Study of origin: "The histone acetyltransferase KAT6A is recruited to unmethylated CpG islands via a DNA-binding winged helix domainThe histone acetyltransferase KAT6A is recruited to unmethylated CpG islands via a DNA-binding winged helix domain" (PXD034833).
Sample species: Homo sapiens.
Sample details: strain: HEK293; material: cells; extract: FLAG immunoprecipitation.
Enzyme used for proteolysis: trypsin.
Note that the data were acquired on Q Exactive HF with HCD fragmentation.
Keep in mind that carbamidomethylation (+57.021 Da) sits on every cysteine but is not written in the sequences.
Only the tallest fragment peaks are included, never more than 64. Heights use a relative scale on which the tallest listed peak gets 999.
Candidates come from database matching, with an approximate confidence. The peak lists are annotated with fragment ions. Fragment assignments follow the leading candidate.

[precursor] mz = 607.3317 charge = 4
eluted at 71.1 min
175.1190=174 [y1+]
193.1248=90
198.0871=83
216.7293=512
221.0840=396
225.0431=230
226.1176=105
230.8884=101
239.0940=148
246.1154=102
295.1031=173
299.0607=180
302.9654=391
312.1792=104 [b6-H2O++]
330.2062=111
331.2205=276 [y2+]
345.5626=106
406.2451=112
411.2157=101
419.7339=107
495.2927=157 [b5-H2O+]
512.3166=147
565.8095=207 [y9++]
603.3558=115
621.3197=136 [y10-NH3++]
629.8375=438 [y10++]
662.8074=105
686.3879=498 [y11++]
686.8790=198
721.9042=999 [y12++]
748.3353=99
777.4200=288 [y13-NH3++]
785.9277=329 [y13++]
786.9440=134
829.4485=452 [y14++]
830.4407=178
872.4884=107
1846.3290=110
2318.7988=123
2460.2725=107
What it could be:
1. EAKLAQQSQALQELISELDRR - fairly high
Theoretical neutral mass: 2425.2925 Da; Error: +2.1 ppm; Explained intensity: 48%; Bonds covered: 8 of 20; Organism: Homo sapiens; Observed mass: 2425.298 Da; Stretches of unproven order: E1-Q7, E13-D19